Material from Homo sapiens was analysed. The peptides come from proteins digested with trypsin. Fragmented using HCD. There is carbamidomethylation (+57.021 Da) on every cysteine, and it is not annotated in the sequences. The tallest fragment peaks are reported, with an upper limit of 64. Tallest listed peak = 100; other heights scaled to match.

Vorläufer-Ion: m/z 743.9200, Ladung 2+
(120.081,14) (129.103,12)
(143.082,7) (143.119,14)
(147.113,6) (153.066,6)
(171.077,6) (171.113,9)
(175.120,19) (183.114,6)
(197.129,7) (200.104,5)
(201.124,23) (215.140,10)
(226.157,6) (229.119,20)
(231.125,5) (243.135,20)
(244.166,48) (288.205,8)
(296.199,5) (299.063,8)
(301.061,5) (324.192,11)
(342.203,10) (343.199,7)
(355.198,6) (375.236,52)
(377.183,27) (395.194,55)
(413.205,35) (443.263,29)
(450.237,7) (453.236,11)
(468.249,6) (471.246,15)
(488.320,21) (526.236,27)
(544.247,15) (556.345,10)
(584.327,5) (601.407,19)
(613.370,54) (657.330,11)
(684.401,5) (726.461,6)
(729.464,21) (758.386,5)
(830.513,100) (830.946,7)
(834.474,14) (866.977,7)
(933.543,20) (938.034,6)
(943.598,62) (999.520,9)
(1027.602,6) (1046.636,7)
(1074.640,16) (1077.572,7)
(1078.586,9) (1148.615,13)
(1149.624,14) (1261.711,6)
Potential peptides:
* [Gln->pyro-Glu]-QLSTMITQLISLR (secure, 99%)
Calculated monoisotopic mass: 1485.8225 Da
Precursor mass error: +2.0 ppm
Explained intensity: 51%
Organism: Homo sapiens
Residues the ladder does not order: Q1-T4
Fragment assignments:
175.120: y1
183.114: LS-H2O internal
197.129: a2
201.124: LS internal
215.140: IT internal
288.205: y2
343.199: ITQ internal
375.236: y3
395.194: b4-H2O
413.205: b4
488.320: y4
526.236: b5-H2O
544.247: b5
601.407: y5
657.330: b6
729.464: y6
758.386: b7
830.513: y7
943.598: y8
999.520: b9
1074.640: y9